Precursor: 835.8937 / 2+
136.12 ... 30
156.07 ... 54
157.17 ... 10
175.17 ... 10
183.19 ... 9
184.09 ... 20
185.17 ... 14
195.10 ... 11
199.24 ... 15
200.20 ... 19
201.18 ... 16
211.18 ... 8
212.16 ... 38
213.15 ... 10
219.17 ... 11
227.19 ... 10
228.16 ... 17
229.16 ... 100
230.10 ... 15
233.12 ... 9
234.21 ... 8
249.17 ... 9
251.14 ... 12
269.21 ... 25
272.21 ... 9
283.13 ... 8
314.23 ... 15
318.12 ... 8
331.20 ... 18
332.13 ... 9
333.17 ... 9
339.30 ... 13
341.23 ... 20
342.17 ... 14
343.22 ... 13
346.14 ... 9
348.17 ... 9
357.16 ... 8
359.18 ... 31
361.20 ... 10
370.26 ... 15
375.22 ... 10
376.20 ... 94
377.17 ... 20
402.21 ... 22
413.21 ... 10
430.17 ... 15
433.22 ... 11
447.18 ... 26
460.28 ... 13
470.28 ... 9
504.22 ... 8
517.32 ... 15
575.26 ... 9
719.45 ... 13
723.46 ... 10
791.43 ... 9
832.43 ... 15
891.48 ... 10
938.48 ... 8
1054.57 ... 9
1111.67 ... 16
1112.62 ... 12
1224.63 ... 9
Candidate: NNFALGYTASDFTLH [99%]
Mods: none
Molecular formula: C76H107N19O24
Calculated monoisotopic mass: 1669.7736 Da
Precursor error: -0.5 ppm
Bond coverage: 11 of 14
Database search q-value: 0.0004
Precursor neutral mass: 1669.773 Da
Residues whose order the peaks leave open: T8-A9, S10-D11
Identified fragments: 136.12 (imm(Y)); 156.07 (y1); 211.18 (b2-H2O); 212.16 (b2-NH3); 229.16 (b2); 251.14 (y2-H2O); 269.21 (y2); 348.17 (a3); 359.18 (b3-NH3); 370.26 (y3); 376.20 (b3); 377.17 (b3 13C); 430.17 (b4-NH3); 447.18 (b4); 517.32 (y4); 719.45 (y6); 891.48 (y8); 1054.57 (y9); 1111.67 (y10); 1112.62 (y10 13C); 1224.63 (y11)

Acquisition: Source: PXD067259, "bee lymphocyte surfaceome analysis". The sample derives from Apis mellifera. The protease here was trypsin. How were the spectra acquired? On Orbitrap Exploris 240, using HCD. The fragment scans are low resolution (about ±0.5 m/z).